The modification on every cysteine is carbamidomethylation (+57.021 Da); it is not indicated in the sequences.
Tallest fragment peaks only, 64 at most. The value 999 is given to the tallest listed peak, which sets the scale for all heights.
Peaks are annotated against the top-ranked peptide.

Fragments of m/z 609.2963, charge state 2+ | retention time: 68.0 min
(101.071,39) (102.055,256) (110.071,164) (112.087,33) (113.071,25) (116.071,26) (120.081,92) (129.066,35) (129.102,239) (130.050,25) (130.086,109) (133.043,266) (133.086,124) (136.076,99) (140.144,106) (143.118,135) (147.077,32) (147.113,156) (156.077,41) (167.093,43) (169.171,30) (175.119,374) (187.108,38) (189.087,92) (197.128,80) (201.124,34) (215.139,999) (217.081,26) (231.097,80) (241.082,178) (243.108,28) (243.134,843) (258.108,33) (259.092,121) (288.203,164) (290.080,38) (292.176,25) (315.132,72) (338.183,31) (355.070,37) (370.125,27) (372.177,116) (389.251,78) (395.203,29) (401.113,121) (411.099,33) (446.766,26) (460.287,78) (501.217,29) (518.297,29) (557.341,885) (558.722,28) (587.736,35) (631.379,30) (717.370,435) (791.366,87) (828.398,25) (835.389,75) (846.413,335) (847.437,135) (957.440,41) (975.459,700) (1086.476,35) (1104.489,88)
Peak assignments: y1 +R (175.119), y2 +L (288.203), y3 +T (389.251), y4 +A (460.287), y5 +P (557.341), y6 +C (717.370), y7 +E (846.413), y8 +E (975.459), y9 +E (1104.489), b2 +LE (243.134), b3 +E (372.177), b4 +E (501.217), y7-H2O (828.398), y8-H2O (957.440), a2 (215.139), int EE-CO (231.097), int EE-H2O (241.082), int EE (259.092), int EC (290.080), immonium E (102.055), immonium R-NH3 (112.087), immonium C(cam) (133.043)
Best match: LEEECPATLR [99%]
PTMs: only the fixed ones; Monoisotopic mass: 1216.5758 Da; Error: +1.9 ppm; Share of listed intensity explained: 69%; Bond coverage: 9 of 9; Protein match: Zinc-alpha-2-glycoprotein (AZGP1, P25311); Peptide ends: one end was not made by the enzyme; Order not shown by the fragments: none

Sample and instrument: Species of origin: Homo sapiens. The study evaluates tape stripping of the stratum corneum as a non-invasive way to profile the skin proteome in actinic keratosis. Tape strips from lesional and normal skin of five patients were analysed by label-free LC-MS/MS, each in two technical replicate injections. The sample: material: skin stratum corneum (tape strip); clinical group: normal skin. Protease: trypsin. Mass spectrometer Q Exactive, fragmentation HCD.